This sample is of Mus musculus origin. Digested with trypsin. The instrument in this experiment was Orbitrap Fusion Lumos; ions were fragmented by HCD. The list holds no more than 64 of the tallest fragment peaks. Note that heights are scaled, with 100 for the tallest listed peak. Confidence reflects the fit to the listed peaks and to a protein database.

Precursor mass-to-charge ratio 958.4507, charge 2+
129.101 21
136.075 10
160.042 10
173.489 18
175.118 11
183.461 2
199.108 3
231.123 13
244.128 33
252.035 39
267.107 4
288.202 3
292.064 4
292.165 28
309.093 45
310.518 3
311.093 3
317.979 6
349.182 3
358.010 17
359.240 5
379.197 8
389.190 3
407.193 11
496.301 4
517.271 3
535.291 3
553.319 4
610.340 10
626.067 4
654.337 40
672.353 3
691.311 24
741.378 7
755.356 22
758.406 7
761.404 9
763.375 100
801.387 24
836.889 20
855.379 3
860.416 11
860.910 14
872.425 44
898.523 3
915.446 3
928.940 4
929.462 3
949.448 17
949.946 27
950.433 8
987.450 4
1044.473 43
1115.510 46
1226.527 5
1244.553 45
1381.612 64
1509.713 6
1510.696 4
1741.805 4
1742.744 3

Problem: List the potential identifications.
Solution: SGVYKHEAGDMMGGHAIR - confident

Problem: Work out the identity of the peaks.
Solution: 175.118 [y1], 288.202 [y2], 359.240 [y3], 496.301 [y4], 553.319 [y5], 610.340 [y6], 741.378 [y7], 987.450 [y9], 1115.510 [y11], 1244.553 [y12], 1381.612 [y13], 691.311 [y13++], 1509.713 [y14], 755.356 [y14++], 836.889 [y15++], 244.128 [b3], 407.193 [b4], 535.291 [b5], 672.353 [b6], 801.387 [b7], 872.425 [b8], 929.462 [b9], 1044.473 [b10], 1741.805 [b17], 1226.527 [y12-H2O], 389.190 [b4-H2O], 517.271 [b5-H2O], 654.337 [b6-H2O], 379.197 [a4], 949.448 [prec-H2O++], 949.946 [prec-NH3++], 267.107 [internal HE], 292.165 [internal YK], 136.075 [imm. Y]

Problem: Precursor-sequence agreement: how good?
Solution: Theoretical m/z 958.4487; mass error +2.1 ppm.

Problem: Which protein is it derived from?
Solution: Cathepsin B (Ctsb, P10605), residues 264 to 281.